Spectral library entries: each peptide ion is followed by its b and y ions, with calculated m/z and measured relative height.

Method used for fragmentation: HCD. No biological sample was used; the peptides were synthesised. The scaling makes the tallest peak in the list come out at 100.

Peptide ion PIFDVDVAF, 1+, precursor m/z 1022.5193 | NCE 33
• peak(166.086, 2) <y1>
• peak(211.144, 45) <b2>
• peak(358.213, 17) <b3>
• peak(473.239, 100) <b4>
• peak(572.308, 19) <b5>
• peak(687.335, 70) <b6>
• peak(786.403, 6) <b7>
• peak(857.440, 3) <b8>

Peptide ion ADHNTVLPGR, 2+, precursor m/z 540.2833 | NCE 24
• peak(324.130, 32) <b3>
• peak(329.193, 50) <y3>
• peak(438.173, 26) <b4>
• peak(442.277, 32) <y4>
• peak(447.251, 100) <y8^2>
• peak(504.765, 16) <y9^2>
• peak(539.221, 18) <b5>
• peak(541.346, 27) <y5>
• peak(638.289, 20) <b6>
• peak(642.393, 33) <y6>
• peak(751.373, 29) <b7>
• peak(756.436, 48) <y7>
• peak(893.495, 3) <y8>

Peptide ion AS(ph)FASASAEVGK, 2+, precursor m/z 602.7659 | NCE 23
• peak(147.113, 6) <y1>
• peak(204.134, 25) <y2>
• peak(239.043, 11) <b2>
• peak(303.203, 13) <y3>
• peak(386.111, 6) <b3>
• peak(432.245, 6) <y4>
• peak(457.148, 13) <b4>
• peak(483.748, 4) <y10^2>
• peak(503.282, 13) <y5>
• peak(590.314, 44) <y6>
• peak(661.352, 40) <y7>
• peak(748.384, 100) <y8>
• peak(819.421, 74) <y9>
• peak(966.489, 19) <y10>

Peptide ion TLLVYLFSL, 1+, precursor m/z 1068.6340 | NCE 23
• peak(328.223, 27) <b3>
• peak(427.292, 46) <b4>
• peak(590.355, 78) <b5>
• peak(642.350, 27) <y5>
• peak(703.439, 83) <b6>
• peak(850.507, 92) <b7>
• peak(937.539, 100) <b8>

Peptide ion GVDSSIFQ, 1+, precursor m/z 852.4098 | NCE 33
• peak(147.076, 62) <y1>
• peak(157.097, 20) <b2>
• peak(272.124, 43) <b3>
• peak(294.145, 100) <y2>
• peak(359.156, 20) <b4>
• peak(407.229, 7) <y3>
• peak(446.188, 28) <b5>
• peak(559.272, 7) <b6>

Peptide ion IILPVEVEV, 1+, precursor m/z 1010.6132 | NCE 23
• peak(227.175, 3) <b2>
• peak(340.259, 4) <b3>
• peak(437.312, 2) <b4>
• peak(475.240, 2) <y4>
• peak(536.381, 9) <b5>
• peak(665.423, 23) <b6>
• peak(671.361, 100) <y6>
• peak(764.492, 45) <b7>
• peak(784.445, 31) <y7>
• peak(893.534, 28) <b8>

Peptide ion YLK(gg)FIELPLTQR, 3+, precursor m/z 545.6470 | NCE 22
• peak(277.155, 3) <b2>
• peak(303.178, 1) <y2>
• peak(307.685, 73) <y5^2>
• peak(364.227, 11) <y6^2>
• peak(404.225, 8) <y3>
• peak(454.747, 11) <b6^2>
• peak(511.289, 14) <b7^2>
• peak(517.309, 7) <y4>
• peak(519.293, 3) <b3>
• peak(559.816, 2) <b8^2>
• peak(614.362, 100) <y5>
• peak(616.358, 3) <b9^2>
• peak(666.361, 3) <b4>
• peak(679.893, 7) <y10^2>
• peak(727.446, 7) <y6>
• peak(779.445, 6) <b5>
• peak(856.489, 4) <y7>
• peak(908.488, 42) <b6>
• peak(1021.572, 25) <b7>

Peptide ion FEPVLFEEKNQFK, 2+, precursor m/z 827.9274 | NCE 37
• peak(147.113, 28) <y1>
• peak(277.118, 100) <b2>
• peak(294.181, 30) <y2>
• peak(374.171, 22) <b3>
• peak(422.240, 15) <y3>
• peak(461.735, 6) <y7^2>
• peak(473.239, 14) <b4>
• peak(535.269, 22) <y8^2>
• peak(536.283, 68) <y4>
• peak(586.324, 18) <b5>
• peak(591.811, 15) <y9^2>
• peak(641.346, 6) <y10^2>
• peak(664.378, 42) <y5>
• peak(689.872, 20) <y11^2>
• peak(793.420, 46) <y6>
• peak(922.463, 55) <y7>
• peak(1069.531, 97) <y8>
• peak(1182.615, 71) <y9>
• peak(1281.684, 12) <y10>
• peak(1378.737, 20) <y11>

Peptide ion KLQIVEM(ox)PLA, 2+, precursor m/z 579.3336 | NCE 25
• peak(203.139, 2) <y2>
• peak(242.186, 1) <b2>
• peak(300.192, 36) <y3>
• peak(356.224, 1) <b6^2>
• peak(370.245, 5) <b3>
• peak(429.741, 55) <b7^2>
• peak(447.227, 6) <y4>
• peak(478.268, 16) <b8^2>
• peak(483.329, 11) <b4>
• peak(534.810, 8) <b9^2>
• peak(576.270, 4) <y5>
• peak(582.397, 12) <b5>
• peak(675.338, 3) <y6>
• peak(711.440, 13) <b6>
• peak(788.422, 2) <y7>
• peak(858.475, 100) <b7>